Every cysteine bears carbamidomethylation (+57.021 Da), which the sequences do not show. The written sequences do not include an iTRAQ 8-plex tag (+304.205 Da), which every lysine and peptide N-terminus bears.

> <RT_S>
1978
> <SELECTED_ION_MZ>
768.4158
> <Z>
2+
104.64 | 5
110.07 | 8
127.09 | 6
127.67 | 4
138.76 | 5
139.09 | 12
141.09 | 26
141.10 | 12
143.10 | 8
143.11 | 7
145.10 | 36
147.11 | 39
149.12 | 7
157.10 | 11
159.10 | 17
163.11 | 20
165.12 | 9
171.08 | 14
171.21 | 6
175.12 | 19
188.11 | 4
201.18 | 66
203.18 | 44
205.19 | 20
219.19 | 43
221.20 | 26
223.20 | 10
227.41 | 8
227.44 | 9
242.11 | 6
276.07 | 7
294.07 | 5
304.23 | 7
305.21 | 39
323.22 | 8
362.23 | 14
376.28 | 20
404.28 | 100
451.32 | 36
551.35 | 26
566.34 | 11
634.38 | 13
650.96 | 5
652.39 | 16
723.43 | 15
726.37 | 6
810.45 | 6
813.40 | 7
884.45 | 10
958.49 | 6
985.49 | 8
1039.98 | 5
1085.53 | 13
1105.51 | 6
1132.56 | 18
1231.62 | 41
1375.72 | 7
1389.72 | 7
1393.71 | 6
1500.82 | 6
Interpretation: VFTASCDK (very strong)
Modifications: only the fixed ones
Elemental formula: C53[13C]14H110N16[15N]2O20S
Precursor error: -6.8 ppm
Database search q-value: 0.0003
Protein match: Rae1 protein homolog (RAE1, A0A8C2NXI1)
Organism: Capra hircus
Observed mass: 1534.817 Da
Order taken from the database: none
Peak identities: 305.21 -> whole tag, 376.28 -> a1, 404.28 -> b1, 451.32 -> y1, 551.35 -> b2, 566.34 -> y2, 634.38 -> b3-H2O, 652.39 -> b3, 723.43 -> b4, 726.37 -> y3, 810.45 -> b5, 813.40 -> y4, 884.45 -> y5, 985.49 -> y6, 1085.53 -> b7, 1132.56 -> y7

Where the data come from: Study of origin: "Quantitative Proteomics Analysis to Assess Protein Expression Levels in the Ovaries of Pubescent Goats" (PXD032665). Species: Capra hircus. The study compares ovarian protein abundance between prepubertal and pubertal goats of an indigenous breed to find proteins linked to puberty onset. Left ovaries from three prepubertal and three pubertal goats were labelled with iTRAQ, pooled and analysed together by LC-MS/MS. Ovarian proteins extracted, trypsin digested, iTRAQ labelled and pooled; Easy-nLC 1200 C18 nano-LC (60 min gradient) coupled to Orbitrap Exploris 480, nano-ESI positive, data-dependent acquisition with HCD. Recorded for this sample: strain: Anhui white goat; material: ovary; itraq mix: prepubertal and pubertal ovaries. Digestion enzyme: trypsin.